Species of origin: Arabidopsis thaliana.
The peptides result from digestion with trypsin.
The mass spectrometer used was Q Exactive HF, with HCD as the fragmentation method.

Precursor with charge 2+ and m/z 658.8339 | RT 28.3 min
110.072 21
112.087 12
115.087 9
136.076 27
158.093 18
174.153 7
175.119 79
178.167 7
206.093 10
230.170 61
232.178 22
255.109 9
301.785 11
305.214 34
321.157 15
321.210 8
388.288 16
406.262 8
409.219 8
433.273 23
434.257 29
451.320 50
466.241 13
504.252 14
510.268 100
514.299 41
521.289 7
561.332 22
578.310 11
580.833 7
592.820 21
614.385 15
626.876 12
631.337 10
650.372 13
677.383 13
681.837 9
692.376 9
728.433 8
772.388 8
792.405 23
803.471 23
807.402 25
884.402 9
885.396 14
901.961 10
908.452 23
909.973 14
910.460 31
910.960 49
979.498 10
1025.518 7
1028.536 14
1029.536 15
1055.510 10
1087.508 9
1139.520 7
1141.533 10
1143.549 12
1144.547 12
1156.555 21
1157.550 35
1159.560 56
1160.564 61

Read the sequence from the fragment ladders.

The precursor sits at m/z 658.8339 with charge 2+, so the neutral mass is 1315.653 Da.

The y-ion series, read from the C-terminus, with a start of 19.018 (water plus a proton):
y1 175.119: +156.101 = R
y3 409.219: +234.100 = a gap, perhaps A + Y, or F + S, or H + P
y4 510.268: +101.049 = T
y ion 884.402: +374.134 = a stretch that the mass alone does not identify
Remaining mass between the last y ion and MH+: 432.26 = Q with the terminal +304.21

We read the b series from the N-terminus, starting from a proton (1.007):
b1 433.273: +432.266 = Q with the terminal +304.21
b2 561.332: +128.059 = Q
b3 692.376: +131.044 = M
b4 807.402: +115.026 = D
b5 908.452: +101.050 = T
b6 979.498: +71.046 = A
Delta (MH+ - H2O - last b): 319.15 = a gap, perhaps R + Y

The complement of y 175.119 lies 163.05 from b 979.498: Y

(+304.21)-QQMDTAYR matches; calculated mass 1315.652 Da.

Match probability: 0.99
Assigned peaks:
| m/z | ion |
|---|---|
| 175.12 | y1 |
| 409.22 | y3 |
| 510.27 | y4 |
| 884.40 | y7 |
| 433.27 | b1 |
| 561.33 | b2 |
| 692.38 | b3 |
| 807.40 | b4 |
| 908.45 | b5 |
| 979.50 | b6 |
| 158.09 | y1-NH3 |
| 321.16 | y2-NH3 |
| 112.09 | R-NH3 immonium |
| 136.08 | Y immonium |
| 305.21 | tag ion |
Further peaks fit a co-eluting peptide: (+304.21)-ESGVDRDNANYK(+304.21) (3+), giving y1 451.32, b2 521.29, b3 578.31, y2 614.39, b4 677.38, y3 728.43, b5 792.41, y6 1028.54